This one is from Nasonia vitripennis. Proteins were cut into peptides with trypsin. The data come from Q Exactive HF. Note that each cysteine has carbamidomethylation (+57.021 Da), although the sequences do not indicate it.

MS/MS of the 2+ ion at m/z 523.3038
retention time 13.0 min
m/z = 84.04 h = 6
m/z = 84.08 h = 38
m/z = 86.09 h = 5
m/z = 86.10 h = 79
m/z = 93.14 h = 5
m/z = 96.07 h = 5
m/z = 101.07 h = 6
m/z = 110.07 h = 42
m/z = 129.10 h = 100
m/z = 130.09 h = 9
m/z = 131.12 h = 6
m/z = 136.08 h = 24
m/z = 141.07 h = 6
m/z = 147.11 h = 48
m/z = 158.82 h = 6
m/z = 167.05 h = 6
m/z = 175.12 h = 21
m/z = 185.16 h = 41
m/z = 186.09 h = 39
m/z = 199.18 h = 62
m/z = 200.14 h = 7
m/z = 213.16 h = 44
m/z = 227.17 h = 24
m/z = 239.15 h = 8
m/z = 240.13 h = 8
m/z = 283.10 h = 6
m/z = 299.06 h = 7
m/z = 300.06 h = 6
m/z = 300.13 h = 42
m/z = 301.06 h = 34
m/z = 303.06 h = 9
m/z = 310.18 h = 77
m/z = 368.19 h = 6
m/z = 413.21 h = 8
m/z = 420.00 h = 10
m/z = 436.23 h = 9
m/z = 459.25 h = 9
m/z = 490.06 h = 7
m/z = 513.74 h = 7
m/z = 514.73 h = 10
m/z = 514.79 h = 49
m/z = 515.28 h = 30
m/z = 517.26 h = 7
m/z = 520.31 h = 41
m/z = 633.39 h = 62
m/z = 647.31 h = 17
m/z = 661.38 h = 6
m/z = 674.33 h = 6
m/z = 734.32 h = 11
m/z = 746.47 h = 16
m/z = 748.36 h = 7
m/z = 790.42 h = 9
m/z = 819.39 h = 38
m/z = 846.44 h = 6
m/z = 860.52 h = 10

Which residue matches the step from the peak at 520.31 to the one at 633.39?
The residue matching the gap of 113.08 is leucine or isoleucine (L/I), residue mass 113.08.

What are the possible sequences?
ANNLISGTKK
Match probability: 0.99

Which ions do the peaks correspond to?
147.11  y1+
520.31  y5+
633.39  y6+
860.52  y8+
186.09  b2+
300.13  b3+
413.21  b4+
129.10  y1-H2O+
130.09  y1-NH3+
283.10  b3-NH3+
514.79  precursor-NH3++
84.08  imm K-NH3
86.10  imm L/I

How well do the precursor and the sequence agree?
That is an error of +0.3 ppm, since the calculated m/z is 523.3037.

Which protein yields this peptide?
inositol-3-phosphate synthase (100120488, A0A7M7G4S9), residues 194 to 203.

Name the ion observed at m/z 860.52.
That's y8+ at m/z 860.52, in other words the last 8 residues (NLISGTKK), charge 1+.

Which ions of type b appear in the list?
b2, b3 and b4.